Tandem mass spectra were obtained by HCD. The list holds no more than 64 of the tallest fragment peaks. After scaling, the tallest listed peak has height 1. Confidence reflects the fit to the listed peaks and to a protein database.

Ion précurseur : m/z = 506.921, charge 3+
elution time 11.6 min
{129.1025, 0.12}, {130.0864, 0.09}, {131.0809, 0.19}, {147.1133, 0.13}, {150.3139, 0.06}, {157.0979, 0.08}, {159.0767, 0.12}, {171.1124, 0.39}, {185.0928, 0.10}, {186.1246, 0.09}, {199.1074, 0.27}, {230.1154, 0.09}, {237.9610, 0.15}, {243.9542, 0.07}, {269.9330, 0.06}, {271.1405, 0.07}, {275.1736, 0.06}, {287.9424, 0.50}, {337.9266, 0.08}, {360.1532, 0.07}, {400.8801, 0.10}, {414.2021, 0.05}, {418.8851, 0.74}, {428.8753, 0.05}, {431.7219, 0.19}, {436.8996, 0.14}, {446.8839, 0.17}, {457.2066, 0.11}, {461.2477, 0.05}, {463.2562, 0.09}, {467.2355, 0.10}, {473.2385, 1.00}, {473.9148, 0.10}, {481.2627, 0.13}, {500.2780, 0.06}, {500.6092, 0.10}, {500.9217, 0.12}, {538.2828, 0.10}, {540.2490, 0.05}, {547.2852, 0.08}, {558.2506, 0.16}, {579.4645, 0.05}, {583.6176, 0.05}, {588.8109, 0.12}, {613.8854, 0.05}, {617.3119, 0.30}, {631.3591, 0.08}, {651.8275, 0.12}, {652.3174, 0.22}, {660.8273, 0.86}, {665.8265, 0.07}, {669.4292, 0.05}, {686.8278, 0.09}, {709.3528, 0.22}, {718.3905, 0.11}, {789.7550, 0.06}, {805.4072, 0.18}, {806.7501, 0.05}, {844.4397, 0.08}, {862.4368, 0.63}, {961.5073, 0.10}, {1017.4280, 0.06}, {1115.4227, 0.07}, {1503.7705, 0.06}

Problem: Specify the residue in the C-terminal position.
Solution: Lysine, written K.

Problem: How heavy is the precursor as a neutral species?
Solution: From (m/z − 1.00728) × 3 we get 1517.741 Da.

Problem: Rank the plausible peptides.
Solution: TPSGTNVGSSGRSPSK
Match confidence: secure

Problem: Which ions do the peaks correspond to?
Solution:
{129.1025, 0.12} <y1-H2O>, {130.0864, 0.09} <y1-NH3>, {131.0809, 0.19} <GT-CO internal>, {147.1133, 0.13} <y1>, {150.3139, 0.06} <n/a>, {157.0979, 0.08} <y3-H2O²⁺>, {159.0767, 0.12} <GT internal>, {171.1124, 0.39} <a2>, {185.0928, 0.10} <PS internal>, {186.1246, 0.09} <n/a>, {199.1074, 0.27} <b2>, {230.1154, 0.09} <n/a>, {237.9610, 0.15} <n/a>, {243.9542, 0.07} <n/a>, {269.9330, 0.06} <n/a>, {271.1405, 0.07} <NVG internal>, {275.1736, 0.06} <n/a>, {287.9424, 0.50} <n/a>, {337.9266, 0.08} <n/a>, {360.1532, 0.07} <SGTN internal>, {400.8801, 0.10} <n/a>, {414.2021, 0.05} <n/a>, {418.8851, 0.74} <n/a>, {428.8753, 0.05} <n/a>, {431.7219, 0.19} <y9²⁺>, {436.8996, 0.14} <n/a>, {446.8839, 0.17} <n/a>, {457.2066, 0.11} <PSGTN internal>, {461.2477, 0.05} <n/a>, {463.2562, 0.09} <n/a>, {467.2355, 0.10} <n/a>, {473.2385, 1.00} <y15³⁺>, {473.9148, 0.10} <n/a>, {481.2627, 0.13} <y10²⁺>, {500.2780, 0.06} <n/a>, {500.6092, 0.10} <n/a>, {500.9217, 0.12} <precursor-H2O³⁺>, {538.2828, 0.10} <y11²⁺>, {540.2490, 0.05} <b6-H2O>, {547.2852, 0.08} <n/a>, {558.2506, 0.16} <b6>, {579.4645, 0.05} <n/a>, {583.6176, 0.05} <n/a>, {588.8109, 0.12} <y12²⁺>, {613.8854, 0.05} <n/a>, {617.3119, 0.30} <y13²⁺>, {631.3591, 0.08} <y6>, {651.8275, 0.12} <y14-H2O²⁺>, {652.3174, 0.22} <y14-NH3²⁺>, {660.8273, 0.86} <y14²⁺>, {665.8265, 0.07} <n/a>, {669.4292, 0.05} <n/a>, {686.8278, 0.09} <b15²⁺>, {709.3528, 0.22} <y15²⁺>, {718.3905, 0.11} <y7>, {789.7550, 0.06} <n/a>, {805.4072, 0.18} <y8>, {806.7501, 0.05} <n/a>, {844.4397, 0.08} <y9-H2O>, {862.4368, 0.63} <y9>, {961.5073, 0.10} <y10>, {1017.4280, 0.06} <n/a>, {1115.4227, 0.07} <n/a>, {1503.7705, 0.06} <n/a>